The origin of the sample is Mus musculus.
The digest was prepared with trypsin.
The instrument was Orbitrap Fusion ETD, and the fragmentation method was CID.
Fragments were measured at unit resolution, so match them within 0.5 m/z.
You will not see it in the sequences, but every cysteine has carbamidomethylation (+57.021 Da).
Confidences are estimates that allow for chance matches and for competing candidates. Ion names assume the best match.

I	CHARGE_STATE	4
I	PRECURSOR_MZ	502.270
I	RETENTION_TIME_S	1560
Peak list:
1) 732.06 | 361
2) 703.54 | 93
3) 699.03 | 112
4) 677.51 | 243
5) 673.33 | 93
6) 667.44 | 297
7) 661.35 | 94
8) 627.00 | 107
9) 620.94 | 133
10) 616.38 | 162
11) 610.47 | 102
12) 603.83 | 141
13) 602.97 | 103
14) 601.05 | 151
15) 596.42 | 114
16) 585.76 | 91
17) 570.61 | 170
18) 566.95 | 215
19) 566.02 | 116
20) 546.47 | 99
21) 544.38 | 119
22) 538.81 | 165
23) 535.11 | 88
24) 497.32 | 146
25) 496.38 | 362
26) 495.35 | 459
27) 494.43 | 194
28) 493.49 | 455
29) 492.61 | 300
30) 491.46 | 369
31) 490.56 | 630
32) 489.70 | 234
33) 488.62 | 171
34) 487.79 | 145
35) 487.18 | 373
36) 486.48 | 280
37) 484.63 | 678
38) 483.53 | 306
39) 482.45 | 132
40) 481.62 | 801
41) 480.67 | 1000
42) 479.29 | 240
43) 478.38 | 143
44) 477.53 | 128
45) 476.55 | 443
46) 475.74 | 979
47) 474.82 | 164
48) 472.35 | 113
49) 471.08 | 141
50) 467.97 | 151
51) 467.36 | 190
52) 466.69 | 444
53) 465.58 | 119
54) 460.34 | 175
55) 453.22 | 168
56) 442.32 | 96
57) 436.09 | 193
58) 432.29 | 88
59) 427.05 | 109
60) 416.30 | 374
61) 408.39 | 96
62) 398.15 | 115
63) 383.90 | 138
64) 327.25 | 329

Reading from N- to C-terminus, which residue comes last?
That is arginine (R).

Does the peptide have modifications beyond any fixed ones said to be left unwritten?
No modifications to list.

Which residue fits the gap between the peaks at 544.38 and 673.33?
The gap equals 128.95 and corresponds to glutamate (E), which has a residue mass of 129.04.

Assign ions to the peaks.
b6(2+) = 327.25, y4 = 416.30, y13(3+) = 490.56, b10(2+) = 538.81, y5 = 544.38, b11(2+) = 602.97, y11(2+) = 620.94, b12(2+) = 667.44, y6 = 673.33, y12(2+) = 677.51, b13(2+) = 732.06

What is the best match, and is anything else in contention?
RRGAPDLPVNQEEKPGSR (secure)

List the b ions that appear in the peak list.
b6, b10, b11, b12 and b13.

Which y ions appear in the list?
y4, y5, y6, y11, y12 and y13.